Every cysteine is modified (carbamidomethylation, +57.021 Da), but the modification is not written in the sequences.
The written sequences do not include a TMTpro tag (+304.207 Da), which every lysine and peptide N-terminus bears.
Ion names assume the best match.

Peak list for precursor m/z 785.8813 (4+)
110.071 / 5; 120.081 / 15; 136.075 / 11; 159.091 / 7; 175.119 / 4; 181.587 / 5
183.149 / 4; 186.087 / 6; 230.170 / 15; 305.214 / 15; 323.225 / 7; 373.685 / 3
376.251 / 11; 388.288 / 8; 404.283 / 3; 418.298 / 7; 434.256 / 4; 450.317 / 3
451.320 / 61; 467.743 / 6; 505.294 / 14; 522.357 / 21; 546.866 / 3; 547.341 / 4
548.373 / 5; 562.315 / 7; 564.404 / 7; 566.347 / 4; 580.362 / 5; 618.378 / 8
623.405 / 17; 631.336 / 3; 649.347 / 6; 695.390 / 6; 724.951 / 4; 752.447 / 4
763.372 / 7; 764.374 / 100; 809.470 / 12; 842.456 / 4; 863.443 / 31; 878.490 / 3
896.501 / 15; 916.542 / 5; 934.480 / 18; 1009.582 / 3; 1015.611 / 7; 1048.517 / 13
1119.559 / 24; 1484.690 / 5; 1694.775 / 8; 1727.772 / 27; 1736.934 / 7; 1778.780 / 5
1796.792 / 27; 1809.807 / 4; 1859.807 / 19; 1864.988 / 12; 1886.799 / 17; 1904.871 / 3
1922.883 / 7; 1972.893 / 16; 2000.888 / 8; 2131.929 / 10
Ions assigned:
* 451.320 = y(1)+
* 522.357 = y(2)+
* 623.405 = y(3)+
* 752.447 = y(4)+
* 809.470 = y(5)+
* 896.501 = y(6)+
* 1009.582 = y(7)+
* 1809.807 = y(14)+
* 1922.883 = y(15)+
* 376.251 = b(1)+
* 505.294 = b(2)+
* 562.315 = b(3)+
* 649.347 = b(4)+
* 764.374 = b(5)+
* 863.443 = b(6)+
* 934.480 = b(7)+
* 1048.517 = b(8)+
* 1119.559 = b(9)+
* 1484.690 = b(12)+
* 1727.772 = b(15)+
* 2000.888 = b(17)+
* 2131.929 = b(18)+
* 878.490 = y(6)-H2O+
* 1904.871 = y(15)-H2O+
* 631.336 = b(4)-H2O+
* 1972.893 = a(17)+
* 186.087 = internal-AN
* 305.214 = intact tag
Sequence: AEGSDVANAVLDGADCIMLSGETAK, carrying a calcium ion in place of two protons (+37.947 Da) at an undetermined site [high, 90%]
Protein match: Pyruvate kinase PKM (Pkm, P52480)
Position in protein: 343-367
Observed mass: 3139.496 Da

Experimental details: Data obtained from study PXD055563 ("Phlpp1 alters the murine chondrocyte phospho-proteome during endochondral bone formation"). Taxonomy: Mus musculus. Recorded for this sample: material: chondrocytes; extract: total protein (unenriched); fraction: 07. Digestion protease: trypsin. Acquisition was done on Orbitrap Fusion Lumos.